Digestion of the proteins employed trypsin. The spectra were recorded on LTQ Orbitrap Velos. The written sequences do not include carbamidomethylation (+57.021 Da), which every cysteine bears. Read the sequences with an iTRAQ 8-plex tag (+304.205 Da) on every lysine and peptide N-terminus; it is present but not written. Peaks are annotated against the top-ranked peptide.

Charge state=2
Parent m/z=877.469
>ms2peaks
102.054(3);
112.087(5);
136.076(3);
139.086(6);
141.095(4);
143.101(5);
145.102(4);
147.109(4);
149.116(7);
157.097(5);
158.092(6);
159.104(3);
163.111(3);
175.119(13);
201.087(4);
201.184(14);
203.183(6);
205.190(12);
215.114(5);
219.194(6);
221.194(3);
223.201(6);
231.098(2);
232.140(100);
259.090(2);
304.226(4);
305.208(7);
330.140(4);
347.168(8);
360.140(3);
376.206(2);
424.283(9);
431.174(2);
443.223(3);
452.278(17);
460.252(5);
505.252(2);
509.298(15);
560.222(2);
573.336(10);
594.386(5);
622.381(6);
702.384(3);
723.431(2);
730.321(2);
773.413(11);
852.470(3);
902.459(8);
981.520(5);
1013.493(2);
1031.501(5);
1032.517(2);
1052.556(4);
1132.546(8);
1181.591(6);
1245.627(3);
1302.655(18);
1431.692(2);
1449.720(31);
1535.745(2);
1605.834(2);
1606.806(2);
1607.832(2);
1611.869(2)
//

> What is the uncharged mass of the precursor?
1752.923 Da [(m/z − 1.00728) × 2].

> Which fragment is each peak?
175.119 -> y1 +R | 232.140 -> y2 +G | 347.168 -> y3 +N(+0.98) | 460.252 -> y4 +I | 573.336 -> y5 +I | 702.384 -> y6 +E | 773.413 -> y7 +A | 902.459 -> y8 +E | 1031.501 -> y9 +E | 1132.546 -> y10 +T | 1245.627 -> y11 +L | 1302.655 -> y12 +G | 452.278 -> b1 +F | 509.298 -> b2 +G | 622.381 -> b3 +L | 723.431 -> b4 +T | 852.470 -> b5 +E | 981.520 -> b6 +E | 1052.556 -> b7 +A | 1181.591 -> b8 +E | 158.092 -> y1-NH3 | 215.114 -> y2-NH3 | 330.140 -> y3-NH3 | 443.223 -> y4-NH3 | 1013.493 -> y9-H2O | 424.283 -> a1 | 594.386 -> a3 | 201.087 -> internal EA | 231.098 -> internal TE | 259.090 -> internal EE | 360.140 -> internal TEE | 431.174 -> internal TEEA | 102.054 -> imm E | 112.087 -> imm R-NH3

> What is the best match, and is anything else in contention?
* FGLTEEAEIIN(+0.98)GR: 0.99

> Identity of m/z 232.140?
Peak m/z 232.140 -> y2: the last 2 residues (GR), charge 1+.